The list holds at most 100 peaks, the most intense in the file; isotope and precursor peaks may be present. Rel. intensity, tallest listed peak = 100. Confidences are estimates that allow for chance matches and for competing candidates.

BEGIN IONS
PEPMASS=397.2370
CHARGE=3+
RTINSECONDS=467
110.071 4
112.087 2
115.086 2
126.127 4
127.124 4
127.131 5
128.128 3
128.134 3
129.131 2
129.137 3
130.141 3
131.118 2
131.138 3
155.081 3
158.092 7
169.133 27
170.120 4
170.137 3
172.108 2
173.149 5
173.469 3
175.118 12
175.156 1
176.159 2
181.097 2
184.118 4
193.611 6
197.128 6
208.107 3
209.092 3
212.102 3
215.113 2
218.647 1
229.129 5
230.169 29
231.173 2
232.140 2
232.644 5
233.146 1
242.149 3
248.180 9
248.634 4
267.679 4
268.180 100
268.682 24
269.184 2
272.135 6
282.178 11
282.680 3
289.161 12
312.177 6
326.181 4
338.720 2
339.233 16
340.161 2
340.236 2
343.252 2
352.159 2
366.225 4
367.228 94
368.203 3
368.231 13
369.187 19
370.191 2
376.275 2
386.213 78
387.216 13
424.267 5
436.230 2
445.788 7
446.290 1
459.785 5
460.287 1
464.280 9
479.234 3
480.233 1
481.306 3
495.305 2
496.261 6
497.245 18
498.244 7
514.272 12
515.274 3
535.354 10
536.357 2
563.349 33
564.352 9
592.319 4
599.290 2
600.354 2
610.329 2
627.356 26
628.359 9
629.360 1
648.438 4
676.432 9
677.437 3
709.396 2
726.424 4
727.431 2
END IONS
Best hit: (tmt)-HPVIQPGGR
How sure: secure
Alternatives: nothing close
Precursor error: -3.2 ppm; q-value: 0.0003; Protein match: Actin-related protein 3 (CTHT_0004610, G0RXX3); Protein's organism: Chaetomium thermophilum; Precursor neutral mass: 1188.689 Da
Peak labels:
175.118,y1
232.140,y2
289.161,y3
386.213,y4
193.611,y4++
514.272,y5
627.356,y6
726.424,y7
367.228,b1
184.118,b1++
464.280,b2
232.644,b2++
563.349,b3
282.178,b3++
676.432,b4
338.720,b4++
158.092,y1-NH3
215.113,y2-NH3
272.135,y3-NH3
368.203,y4-H2O
369.187,y4-NH3
497.245,y5-NH3
610.329,y6-NH3
709.396,y7-NH3
339.233,a1
535.354,a3
648.438,a4
155.081,internal-PG
169.133,internal-PV-CO
197.128,internal-PV
212.102,internal-PGG
242.149,internal-IQ
340.161,internal-QPGG
110.071,immonium H
112.087,immonium R-NH3
230.169,tag ion
126.127,reporter
127.124,reporter
127.131,reporter
128.128,reporter
128.134,reporter
129.131,reporter
129.137,reporter
130.141,reporter
131.138,reporter
170.137,internal-PV-CO 13C
231.173,tag ion 13C
233.146,b2++ 13C
282.680,b3++ 13C
340.236,a1 13C
368.231,b1 13C
370.191,y4-NH3 13C
387.216,y4 13C
498.244,y5-NH3 13C
515.274,y5 13C
536.357,a3 13C
564.352,b3 13C
628.359,y6 13C
629.360,y6 13C2
677.437,b4 13C
727.431,y7 13C

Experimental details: This sample is of Thermochaetoides thermophila origin. Sample details: strain: CGMCC 3.17990; material: mycelium; medium: CCM medium; time: 3 days growth; temperature: 30, 50 and 55 °C mixed in one TMT set; fraction: 1. Enzyme used for proteolysis: trypsin. Setup: Q Exactive Plus, HCD.